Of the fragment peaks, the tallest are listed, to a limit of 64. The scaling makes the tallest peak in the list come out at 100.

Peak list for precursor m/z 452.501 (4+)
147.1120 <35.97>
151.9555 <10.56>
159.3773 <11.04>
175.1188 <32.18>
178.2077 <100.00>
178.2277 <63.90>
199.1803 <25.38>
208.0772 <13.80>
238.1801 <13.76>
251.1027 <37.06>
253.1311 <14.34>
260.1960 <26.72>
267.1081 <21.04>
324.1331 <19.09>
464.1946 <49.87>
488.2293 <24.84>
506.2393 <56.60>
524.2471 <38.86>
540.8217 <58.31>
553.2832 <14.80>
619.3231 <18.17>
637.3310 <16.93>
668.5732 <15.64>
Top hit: EHGLSIQGNK(+114.04)QQLIK, probability 90%
Elemental formula: C77H131N25O25; Matched intensity: 32%; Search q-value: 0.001; Source protein: E3 ubiquitin-protein ligase RAD18 (RAD18, Q9NS91); Location: 262-276; Species: Homo sapiens; Precursor neutral mass: 1805.975 Da; Order taken from the database: E1-H2, L4-S5, Q7-L13
Fragment matches: 147.1120 y1+, 260.1960 y2+, 267.1081 b2+, 324.1331 b3+, 506.2393 b5-H2O+, 524.2471 b5+, 619.3231 b6-H2O+, 637.3310 b6+

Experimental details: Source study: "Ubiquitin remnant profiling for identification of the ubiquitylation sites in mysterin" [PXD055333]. Organism of origin: Homo sapiens. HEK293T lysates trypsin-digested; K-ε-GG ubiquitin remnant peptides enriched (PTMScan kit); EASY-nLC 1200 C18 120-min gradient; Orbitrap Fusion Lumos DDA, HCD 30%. Recorded for this sample: strain: HEK293T; material: cells; genotype: mysterin RING finger mutant (H4014N) overexpression; extract: K-ε-GG ubiquitin remnant peptide enrichment. Enzyme: trypsin. MS2 spectra: HCD, acquired on Orbitrap Fusion Lumos.